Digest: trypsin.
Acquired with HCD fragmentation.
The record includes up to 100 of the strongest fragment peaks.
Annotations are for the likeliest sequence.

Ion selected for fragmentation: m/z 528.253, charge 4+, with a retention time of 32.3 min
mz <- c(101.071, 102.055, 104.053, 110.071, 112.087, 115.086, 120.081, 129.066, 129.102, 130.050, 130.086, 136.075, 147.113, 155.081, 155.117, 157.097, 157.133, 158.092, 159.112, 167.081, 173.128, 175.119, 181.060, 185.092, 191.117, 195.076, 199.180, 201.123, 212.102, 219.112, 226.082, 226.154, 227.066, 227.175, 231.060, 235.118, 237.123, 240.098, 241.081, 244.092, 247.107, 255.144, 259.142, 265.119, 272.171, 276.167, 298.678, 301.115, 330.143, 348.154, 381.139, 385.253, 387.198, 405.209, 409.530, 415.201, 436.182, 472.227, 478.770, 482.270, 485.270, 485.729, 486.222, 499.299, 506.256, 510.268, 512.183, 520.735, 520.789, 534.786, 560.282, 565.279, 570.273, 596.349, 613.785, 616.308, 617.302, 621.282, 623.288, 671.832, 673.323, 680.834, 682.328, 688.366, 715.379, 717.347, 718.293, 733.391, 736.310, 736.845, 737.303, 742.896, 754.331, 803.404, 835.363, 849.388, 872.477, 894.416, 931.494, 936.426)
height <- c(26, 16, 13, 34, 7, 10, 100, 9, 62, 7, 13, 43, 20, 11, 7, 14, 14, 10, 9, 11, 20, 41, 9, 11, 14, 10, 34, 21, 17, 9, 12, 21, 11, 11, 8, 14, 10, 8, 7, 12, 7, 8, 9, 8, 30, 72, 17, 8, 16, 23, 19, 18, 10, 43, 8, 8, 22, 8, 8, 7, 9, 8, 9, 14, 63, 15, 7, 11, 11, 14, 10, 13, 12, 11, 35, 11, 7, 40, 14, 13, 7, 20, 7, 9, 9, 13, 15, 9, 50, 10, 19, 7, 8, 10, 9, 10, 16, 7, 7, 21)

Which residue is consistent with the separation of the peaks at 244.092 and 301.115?
The match is glycine (G): gap 57.023, residue mass 57.021.

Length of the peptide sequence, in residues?
Number of residues: 19.

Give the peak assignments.
175.119 y1 +R, 276.167 y2 +T, 405.209 y3 +E, 506.256 y4 +T, 621.282 y5 +D, 736.310 y6 +N(+0.98), 849.388 y7 +L, 936.426 y8 +S, 244.092 b2 +QD, 301.115 b3 +G, 158.092 y1-NH3, 259.142 y2-NH3, 387.198 y3-H2O, 718.293 y6-H2O, 226.082 b2-H2O, 227.066 b2-NH3, 381.139 b4-NH3, 512.183 b5-NH3, 485.729 b9-H2O^2+, 486.222 b9-NH3^2+, 736.845 b14-NH3^2+, 101.071 a1, 102.055 immonium E, 104.053 immonium M, 110.071 immonium H, 112.087 immonium R-NH3

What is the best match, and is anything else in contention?
#1 QDGPMPKPHSVSLN(+0.98)DTETR (0.99)

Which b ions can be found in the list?
b2 and b3.

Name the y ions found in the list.
y1, y2, y3, y4, y5, y6, y7 and y8.

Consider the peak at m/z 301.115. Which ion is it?
The peak at m/z 301.115 is the ion b3, which here means the first 3 residues (QDG), charge 1+.